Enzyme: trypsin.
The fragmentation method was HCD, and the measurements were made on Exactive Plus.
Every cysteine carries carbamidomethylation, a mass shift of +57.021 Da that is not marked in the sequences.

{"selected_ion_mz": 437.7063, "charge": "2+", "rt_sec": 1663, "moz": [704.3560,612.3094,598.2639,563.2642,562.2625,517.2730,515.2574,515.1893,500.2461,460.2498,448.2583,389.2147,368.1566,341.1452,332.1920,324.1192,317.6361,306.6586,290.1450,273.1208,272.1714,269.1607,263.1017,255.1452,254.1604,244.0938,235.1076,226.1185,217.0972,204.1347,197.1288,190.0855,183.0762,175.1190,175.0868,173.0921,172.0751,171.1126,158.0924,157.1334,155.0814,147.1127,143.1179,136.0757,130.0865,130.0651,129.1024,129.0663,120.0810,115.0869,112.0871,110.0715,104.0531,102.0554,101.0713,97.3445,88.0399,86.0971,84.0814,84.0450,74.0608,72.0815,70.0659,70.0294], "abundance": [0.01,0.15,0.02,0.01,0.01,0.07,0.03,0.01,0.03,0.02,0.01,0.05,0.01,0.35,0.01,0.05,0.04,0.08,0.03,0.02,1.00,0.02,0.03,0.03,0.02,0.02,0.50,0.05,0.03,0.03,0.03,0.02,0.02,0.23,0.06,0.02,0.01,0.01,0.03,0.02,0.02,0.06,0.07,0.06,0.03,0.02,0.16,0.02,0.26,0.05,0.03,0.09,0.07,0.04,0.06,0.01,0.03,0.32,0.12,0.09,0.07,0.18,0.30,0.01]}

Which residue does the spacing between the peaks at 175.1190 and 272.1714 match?
Delta = 97.0524; match: proline (P) (residue mass 97.0528).

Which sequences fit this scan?
DFPQDPR
Match confidence: 0.90

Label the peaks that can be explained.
{"70.0659": "imm. P", "84.0450": "imm. Q-17", "88.0399": "a1", "101.0713": "imm. Q", "112.0871": "imm. R-17", "120.0810": "imm. F", "158.0924": "y1-17", "175.1190": "y1", "226.1185": "internal PQ", "235.1076": "a2", "244.0938": "internal QD", "254.1604": "y2-18", "255.1452": "y2-17", "263.1017": "b2", "272.1714": "y2", "306.6586": "y5^2+", "341.1452": "internal PQD", "515.2574": "y4", "612.3094": "y5"}

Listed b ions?
b2.

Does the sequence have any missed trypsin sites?
None.

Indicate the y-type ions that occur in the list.
y1, y2, y4 and y5.